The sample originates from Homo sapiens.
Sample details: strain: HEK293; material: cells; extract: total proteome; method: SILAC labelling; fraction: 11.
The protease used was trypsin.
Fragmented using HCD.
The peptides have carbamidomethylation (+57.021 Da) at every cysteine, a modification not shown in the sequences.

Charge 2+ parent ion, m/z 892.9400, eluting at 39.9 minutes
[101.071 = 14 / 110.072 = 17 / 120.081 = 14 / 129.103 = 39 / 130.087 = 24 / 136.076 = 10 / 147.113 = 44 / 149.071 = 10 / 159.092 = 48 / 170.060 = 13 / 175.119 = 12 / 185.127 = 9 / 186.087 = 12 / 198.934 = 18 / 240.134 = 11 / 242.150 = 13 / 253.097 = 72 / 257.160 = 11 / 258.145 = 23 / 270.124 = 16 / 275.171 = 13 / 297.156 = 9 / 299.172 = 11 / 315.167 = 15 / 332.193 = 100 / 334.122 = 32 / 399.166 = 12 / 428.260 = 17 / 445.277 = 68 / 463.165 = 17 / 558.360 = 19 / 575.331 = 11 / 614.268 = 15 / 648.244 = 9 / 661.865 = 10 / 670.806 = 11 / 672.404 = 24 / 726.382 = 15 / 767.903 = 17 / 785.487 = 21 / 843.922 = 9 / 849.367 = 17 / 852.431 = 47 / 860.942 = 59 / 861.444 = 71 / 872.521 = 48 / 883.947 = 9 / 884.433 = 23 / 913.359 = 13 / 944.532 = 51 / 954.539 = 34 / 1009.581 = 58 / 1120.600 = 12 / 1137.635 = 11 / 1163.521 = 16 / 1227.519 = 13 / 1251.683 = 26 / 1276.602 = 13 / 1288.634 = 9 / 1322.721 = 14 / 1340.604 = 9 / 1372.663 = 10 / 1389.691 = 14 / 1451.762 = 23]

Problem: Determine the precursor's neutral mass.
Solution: Neutral mass: 1783.865 Da; formula: (m/z − 1.00728) × 2.

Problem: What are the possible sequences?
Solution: WM(ox)EANQHSLNILGQK
Confidence: 99%

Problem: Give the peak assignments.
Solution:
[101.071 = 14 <Imm-Q> / 110.072 = 17 <Imm-H> / 120.081 = 14 <n/a> / 129.103 = 39 <y1-H2O> / 130.087 = 24 <y1-NH3> / 136.076 = 10 <n/a> / 147.113 = 44 <y1> / 149.071 = 10 <n/a> / 159.092 = 48 <Imm-W> / 170.060 = 13 <n/a> / 175.119 = 12 <n/a> / 185.127 = 9 <n/a> / 186.087 = 12 <int(AN)> / 198.934 = 18 <n/a> / 240.134 = 11 <n/a> / 242.150 = 13 <n/a> / 253.097 = 72 <n/a> / 257.160 = 11 <y2-H2O> / 258.145 = 23 <y2-NH3> / 270.124 = 16 <b2-CH4SO> / 275.171 = 13 <y2> / 297.156 = 9 <n/a> / 299.172 = 11 <int(LGQ)> / 315.167 = 15 <y3-NH3> / 332.193 = 100 <y3> / 334.122 = 32 <b2> / 399.166 = 12 <b3-CH4SO> / 428.260 = 17 <n/a> / 445.277 = 68 <y4> / 463.165 = 17 <b3> / 558.360 = 19 <y5> / 575.331 = 11 <n/a> / 614.268 = 15 <b10++> / 648.244 = 9 <b5> / 661.865 = 10 <y12++> / 670.806 = 11 <b11++> / 672.404 = 24 <y6> / 726.382 = 15 <y13++> / 767.903 = 17 <n/a> / 785.487 = 21 <y7> / 843.922 = 9 <n/a> / 849.367 = 17 <b7-CH4SO> / 852.431 = 47 <n/a> / 860.942 = 59 <p-CH4SO++> / 861.444 = 71 <p-CH4SO++ isotope> / 872.521 = 48 <y8> / 883.947 = 9 <n/a> / 884.433 = 23 <p-NH3++> / 913.359 = 13 <b7> / 944.532 = 51 <n/a> / 954.539 = 34 <n/a> / 1009.581 = 58 <y9> / 1120.600 = 12 <y10-NH3> / 1137.635 = 11 <y10> / 1163.521 = 16 <b10-CH4SO> / 1227.519 = 13 <b10> / 1251.683 = 26 <y11> / 1276.602 = 13 <b11-CH4SO> / 1288.634 = 9 <n/a> / 1322.721 = 14 <y12> / 1340.604 = 9 <b11> / 1372.663 = 10 <n/a> / 1389.691 = 14 <b12-CH4SO> / 1451.762 = 23 <y13>]

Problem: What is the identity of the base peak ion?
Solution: The ion observed at m/z 332.193 is y3. It represents the last 3 residues (GQK), charge 1+.